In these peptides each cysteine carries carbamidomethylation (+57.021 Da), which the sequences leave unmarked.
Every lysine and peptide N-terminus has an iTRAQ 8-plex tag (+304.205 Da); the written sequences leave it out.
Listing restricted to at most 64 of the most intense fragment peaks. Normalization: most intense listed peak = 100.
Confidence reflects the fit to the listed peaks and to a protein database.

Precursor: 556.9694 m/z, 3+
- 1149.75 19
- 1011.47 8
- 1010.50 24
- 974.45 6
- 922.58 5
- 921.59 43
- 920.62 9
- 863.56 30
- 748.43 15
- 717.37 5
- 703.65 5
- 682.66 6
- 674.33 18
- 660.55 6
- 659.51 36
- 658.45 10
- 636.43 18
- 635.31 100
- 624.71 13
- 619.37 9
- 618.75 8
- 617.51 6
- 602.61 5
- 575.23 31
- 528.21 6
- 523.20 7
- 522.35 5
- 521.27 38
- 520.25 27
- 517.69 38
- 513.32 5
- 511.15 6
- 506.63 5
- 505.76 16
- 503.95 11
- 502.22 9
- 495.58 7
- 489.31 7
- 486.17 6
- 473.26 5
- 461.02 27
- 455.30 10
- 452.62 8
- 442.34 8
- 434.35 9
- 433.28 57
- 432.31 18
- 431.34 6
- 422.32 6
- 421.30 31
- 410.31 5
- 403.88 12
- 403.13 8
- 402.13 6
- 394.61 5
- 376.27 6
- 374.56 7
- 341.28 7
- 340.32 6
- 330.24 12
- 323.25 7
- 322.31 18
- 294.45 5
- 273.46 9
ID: QLLM[+15.9949]DLDVVM[+15.9949]R
How sure: 0.99
Calculated monoisotopic mass: 1667.8893 Da | Mass error: -1.8 ppm | Precursor neutral mass: 1667.886 Da
Assignments: 635.31: y5, 433.28: b1, 921.59: b5, 517.69: b6++, 659.51: b3, 421.30: y3, 575.23: b7++, 863.56: y7, 520.25: y4, 1010.50: y8, 1149.75: b7, 674.33: b9++, 432.31: y7++, 322.31: y2, 636.43: y5 M+1, 505.76: y8++, 748.43: y6, 624.71: b8++, 403.88: b4++, 434.35: b1 M+1, 502.22: y4-H2O, 618.75: y10++, 1011.47: y8 M+1, 422.32: y3 M+1, 660.55: b3 M+1, 922.58: b5 M+1

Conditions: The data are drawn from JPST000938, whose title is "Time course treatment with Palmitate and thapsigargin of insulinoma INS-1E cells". The biological source of the sample is Rattus rattus. Sample conditions: material: INS-1E insulinoma cells; strain: INS-1E. Enzyme used for proteolysis: trypsin. Instrument: LTQ Orbitrap Velos; fragmentation: CID. MS2 resolution: low (0.5 m/z tolerance).